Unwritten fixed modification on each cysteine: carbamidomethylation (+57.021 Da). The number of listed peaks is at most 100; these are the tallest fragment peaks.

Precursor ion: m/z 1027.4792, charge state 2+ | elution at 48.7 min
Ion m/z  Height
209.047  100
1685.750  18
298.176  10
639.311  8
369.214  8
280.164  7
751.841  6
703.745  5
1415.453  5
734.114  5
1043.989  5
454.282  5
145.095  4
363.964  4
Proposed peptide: SPLAPSPWSDVYDATYER
P(correct): 60%
Measured neutral mass: 2052.944 Da
Marked peaks:
m/z 639.311: y5
m/z 1685.750: y14
m/z 298.176: b3
m/z 369.214: b4
m/z 280.164: b3-18

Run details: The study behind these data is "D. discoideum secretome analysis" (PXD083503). The sample under study is from Dictyostelium discoideum. The study asks which proteins starved Dictyostelium discoideum amoebae secrete, to list candidate bacteriolytic effectors acting against Pseudomonas aeruginosa. Secreted proteins from a cell-free supernatant of starved cells were identified by LC-MS/MS in a single run. Experimental condition: material: culture supernatant (secretome); treatment: starvation; time: 6 h; medium: phosphate buffer-sorbitol with 100 µM CaCl2. The peptides come from proteins digested with trypsin. Instrument: Q Exactive.